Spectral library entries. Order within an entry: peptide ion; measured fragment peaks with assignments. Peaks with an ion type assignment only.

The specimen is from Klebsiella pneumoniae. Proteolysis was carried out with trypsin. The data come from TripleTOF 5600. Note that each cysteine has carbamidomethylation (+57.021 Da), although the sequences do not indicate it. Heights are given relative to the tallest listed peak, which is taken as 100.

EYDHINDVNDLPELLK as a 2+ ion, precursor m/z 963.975
599.38 (100) = y5
340.19 (88) = int LPE
527.19 (60) = b4-H2O
545.20 (52) = b4
1215.50 (47) = b10
147.11 (44) = y1
1197.47 (26) = b10-H2O
887.36 (25) = b7
260.20 (24) = y2
373.28 (23) = y3
712.47 (23) = y6
1269.66 (22) = y11
658.28 (20) = b5
453.27 (19) = int LPEL
630.29 (18) = a5
Confidence: confident